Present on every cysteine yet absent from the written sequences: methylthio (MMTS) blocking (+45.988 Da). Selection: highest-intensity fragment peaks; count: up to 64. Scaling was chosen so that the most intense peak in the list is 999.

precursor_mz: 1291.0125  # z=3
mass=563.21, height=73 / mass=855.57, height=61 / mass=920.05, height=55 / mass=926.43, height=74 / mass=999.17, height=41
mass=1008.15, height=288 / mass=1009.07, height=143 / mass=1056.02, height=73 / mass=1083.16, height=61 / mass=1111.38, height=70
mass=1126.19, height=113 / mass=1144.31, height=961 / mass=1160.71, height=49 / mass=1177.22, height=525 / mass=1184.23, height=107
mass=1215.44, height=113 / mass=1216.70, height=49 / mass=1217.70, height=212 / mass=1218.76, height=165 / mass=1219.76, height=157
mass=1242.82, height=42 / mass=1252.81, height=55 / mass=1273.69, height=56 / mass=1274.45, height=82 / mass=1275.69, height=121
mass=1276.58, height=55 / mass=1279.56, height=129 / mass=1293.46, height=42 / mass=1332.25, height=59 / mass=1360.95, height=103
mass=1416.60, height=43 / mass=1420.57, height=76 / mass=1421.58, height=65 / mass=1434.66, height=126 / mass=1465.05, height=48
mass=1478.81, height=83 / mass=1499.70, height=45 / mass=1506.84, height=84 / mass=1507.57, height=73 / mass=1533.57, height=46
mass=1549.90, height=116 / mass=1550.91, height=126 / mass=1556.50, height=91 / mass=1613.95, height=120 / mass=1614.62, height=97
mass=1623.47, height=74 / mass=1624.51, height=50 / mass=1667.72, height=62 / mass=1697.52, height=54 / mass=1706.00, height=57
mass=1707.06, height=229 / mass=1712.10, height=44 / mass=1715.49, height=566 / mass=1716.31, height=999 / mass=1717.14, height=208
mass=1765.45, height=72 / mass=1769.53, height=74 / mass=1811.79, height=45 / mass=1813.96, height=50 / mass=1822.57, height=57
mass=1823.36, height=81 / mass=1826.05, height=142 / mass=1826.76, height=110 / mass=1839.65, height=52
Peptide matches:
#1 QVDVPSFSGSFGILADHVPTLAVLKPGVITVYEDDGK | 0.90
Modified residues: none; Backbone bonds with an ion: 12 of 36; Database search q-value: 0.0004; Species: Bemisia tabaci; Neutral mass: 3870.016 Da
Peak assignments: [(1144.31, "y33³⁺"), (1715.49, "y33²⁺"), (1177.22, "y34³⁺"), (1008.15, "y19²⁺"), (1434.66, "b14 or y27²⁺"), (1275.69, "y24²⁺ or y12-NH3"), (1549.90, "y30²⁺"), (1215.44, "y35³⁺"), (1126.19, "y21²⁺"), (1360.95, "y26²⁺"), (1420.57, "y13"), (926.43, "y8"), (1623.47, "y31²⁺"), (563.21, "y5"), (1421.58, "y13 M+1"), (1332.25, "y25²⁺"), (1822.57, "y35²⁺"), (920.05, "b18-H2O²⁺"), (1160.71, "b23-H2O²⁺")]

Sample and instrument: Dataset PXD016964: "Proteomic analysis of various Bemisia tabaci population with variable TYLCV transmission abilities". Organism of origin: Bemisia tabaci. Whole-body proteomes of nine laboratory-reared whitefly populations from two cryptic species (MEAM1 and MED) differing in their ability to transmit Tomato yellow leaf curl virus were compared. The aim was to find insect and bacterial symbiont proteins associated with efficient virus transmission, with three biological and three technical replicates per population. Conditions of this sample: material: whole adult insects; medium: cotton seedlings. For digestion, trypsin was used. Mass spectrometer used: LTQ Orbitrap Velos. Fragments were measured at unit resolution, so match them within 0.5 m/z.